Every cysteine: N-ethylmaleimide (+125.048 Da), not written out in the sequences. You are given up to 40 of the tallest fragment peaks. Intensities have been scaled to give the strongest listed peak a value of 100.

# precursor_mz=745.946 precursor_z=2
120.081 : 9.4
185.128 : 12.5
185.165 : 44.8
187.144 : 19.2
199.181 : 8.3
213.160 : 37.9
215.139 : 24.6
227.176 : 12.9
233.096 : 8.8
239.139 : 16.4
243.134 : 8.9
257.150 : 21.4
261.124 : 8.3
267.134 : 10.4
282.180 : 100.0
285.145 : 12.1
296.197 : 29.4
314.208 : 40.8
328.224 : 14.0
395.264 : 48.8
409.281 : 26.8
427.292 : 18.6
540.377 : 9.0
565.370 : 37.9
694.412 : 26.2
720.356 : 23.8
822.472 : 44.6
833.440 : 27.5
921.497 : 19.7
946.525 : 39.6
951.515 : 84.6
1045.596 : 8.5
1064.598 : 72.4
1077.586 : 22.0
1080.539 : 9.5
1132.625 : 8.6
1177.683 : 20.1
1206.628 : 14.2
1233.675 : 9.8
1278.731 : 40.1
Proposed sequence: LVTLLEQEGIIPR(+10.01), confident, 99%
PTMs: a heavy SILAC label on R13 | Chemical formula: C61[13C]6H117N13[15N]4O20 | Calculated mass: 1489.8743 Da | Intensity explained: 74% | Order not fixed by the main ion series: L1-V2, G9-I10
Fragment annotation:
120.081 : 9.4 [unknown]
185.128 : 12.5 [y1+]
185.165 : 44.8 [a2+]
187.144 : 19.2 [int TL-CO]
199.181 : 8.3 [int LL-CO]
213.160 : 37.9 [b2+]
215.139 : 24.6 [int TL]
227.176 : 12.9 [int LL]
233.096 : 8.8 [unknown]
239.139 : 16.4 [unknown]
243.134 : 8.9 [int LE]
257.150 : 21.4 [unknown]
261.124 : 8.3 [unknown]
267.134 : 10.4 [unknown]
282.180 : 100.0 [y2+]
285.145 : 12.1 [unknown]
296.197 : 29.4 [b3-H2O+]
314.208 : 40.8 [b3+]
328.224 : 14.0 [int TLL]
395.264 : 48.8 [y3+]
409.281 : 26.8 [b4-H2O+]
427.292 : 18.6 [b4+]
540.377 : 9.0 [b5+]
565.370 : 37.9 [y5+]
694.412 : 26.2 [y6+]
720.356 : 23.8 [unknown]
822.472 : 44.6 [y7+]
833.440 : 27.5 [unknown]
921.497 : 19.7 [unknown]
946.525 : 39.6 [unknown]
951.515 : 84.6 [y8+]
1045.596 : 8.5 [unknown]
1064.598 : 72.4 [y9+]
1077.586 : 22.0 [unknown]
1080.539 : 9.5 [unknown]
1132.625 : 8.6 [unknown]
1177.683 : 20.1 [y10+]
1206.628 : 14.2 [unknown]
1233.675 : 9.8 [unknown]
1278.731 : 40.1 [y11+]

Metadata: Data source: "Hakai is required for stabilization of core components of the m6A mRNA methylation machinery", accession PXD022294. Sample organism: Drosophila melanogaster. The study asks how the E3 ubiquitin ligase Hakai contributes to the m6A mRNA methyltransferase complex in Drosophila S2R+ cells. Proteome analyses compared Hakai-depleted cells with lacZ dsRNA control cells using SILAC forward and reverse label swaps, and label-free proteomes were acquired for control knockdowns. Sample conditions: strain: S2R+; material: cells; silac mix: Hakai knockdown (heavy) vs lacZ control knockdown (light), forward. The proteins had been digested by trypsin. Mass spectrometer Q Exactive Plus, fragmentation HCD.